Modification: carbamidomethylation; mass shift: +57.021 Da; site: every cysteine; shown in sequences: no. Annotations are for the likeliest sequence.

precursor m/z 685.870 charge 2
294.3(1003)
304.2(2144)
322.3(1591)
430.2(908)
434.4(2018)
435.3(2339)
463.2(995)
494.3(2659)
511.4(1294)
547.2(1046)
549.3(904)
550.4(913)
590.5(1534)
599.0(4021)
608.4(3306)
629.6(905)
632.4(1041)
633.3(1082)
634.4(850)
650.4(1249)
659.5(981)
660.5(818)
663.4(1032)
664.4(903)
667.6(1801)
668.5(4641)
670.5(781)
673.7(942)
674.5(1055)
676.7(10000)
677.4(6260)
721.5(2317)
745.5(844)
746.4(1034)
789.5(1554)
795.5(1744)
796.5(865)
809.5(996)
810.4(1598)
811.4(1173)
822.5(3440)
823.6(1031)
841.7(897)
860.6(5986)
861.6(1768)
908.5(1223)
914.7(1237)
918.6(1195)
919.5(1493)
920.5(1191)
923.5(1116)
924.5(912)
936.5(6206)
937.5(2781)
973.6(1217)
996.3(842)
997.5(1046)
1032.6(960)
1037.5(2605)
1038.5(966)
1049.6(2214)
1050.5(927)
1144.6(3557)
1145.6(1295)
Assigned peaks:
mz,ion
294.3,y2
494.3,y4
608.4,y5
721.5,y6
822.5,y7
936.5,y8
1049.6,y9
599.0,y10^2+
322.3,b3
435.3,b4
549.3,b5
650.4,b6
918.6,y8-18
919.5,y8-17
1032.6,y9-17
304.2,b3-18
632.4,b6-18
633.3,b6-17
745.5,b7-18
746.4,b7-17
676.7,precursor-18^2+
823.6,y7 iso1
937.5,y8 iso1
1050.5,y9 iso1
Plausible peptides:
1. SSFLNTINSIFK (95%)
Chemical formula: C63H99N15O19
Precursor neutral mass: 1369.725 Da

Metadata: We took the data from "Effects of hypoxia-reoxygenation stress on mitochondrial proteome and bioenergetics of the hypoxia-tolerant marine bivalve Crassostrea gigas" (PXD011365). The sample was sourced from Magallana gigas. Experimental condition: material: gill mitochondria; extract: phosphoprotein-enriched mitochondrial proteins. Enzymatic digestion was performed using trypsin. Fragment masses are of low resolution, good to about 0.5 m/z.